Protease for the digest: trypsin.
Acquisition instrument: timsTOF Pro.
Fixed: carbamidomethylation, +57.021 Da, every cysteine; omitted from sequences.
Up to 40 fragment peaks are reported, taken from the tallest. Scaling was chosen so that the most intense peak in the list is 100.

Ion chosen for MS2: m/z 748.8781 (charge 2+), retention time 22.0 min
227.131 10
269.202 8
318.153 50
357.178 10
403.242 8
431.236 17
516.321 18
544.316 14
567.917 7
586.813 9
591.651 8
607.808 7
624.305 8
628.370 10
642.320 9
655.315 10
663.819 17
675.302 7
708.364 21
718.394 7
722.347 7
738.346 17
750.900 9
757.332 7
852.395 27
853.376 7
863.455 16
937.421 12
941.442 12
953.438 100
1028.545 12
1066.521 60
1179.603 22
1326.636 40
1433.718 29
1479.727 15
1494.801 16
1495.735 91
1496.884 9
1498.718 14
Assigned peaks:
| m/z | ion |
|---|---|
| 624.305 | y5+ |
| 738.346 | y6+ +N |
| 852.395 | y7+ +N |
| 953.438 | y8+ +T |
| 1066.521 | y9+ +L |
| 1179.603 | y10+ +I |
| 1326.636 | y11+ +M[Oxidation] |
| 663.819 | y11++ |
| 318.153 | b3+ +GIM[Oxidation] |
| 431.236 | b4+ +I |
| 544.316 | b5+ +L |
| 655.315 | y11-NH3++ |
| 403.242 | a4+ |
| 516.321 | a5+ |
Candidates:
#1 GIM[Oxidation]ILTNNNDFTK, 99%
PTMs: oxidation on M3; Theoretical neutral mass: 1495.7341 Da; Precursor error: +5.1 ppm; Share of listed intensity explained: 52%; Cleavages seen: 7 of 12; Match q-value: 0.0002; From protein: Rhoptry neck protein 3, putative (PBANKA_1464900, A0A509AVW7); Organism: Plasmodium berghei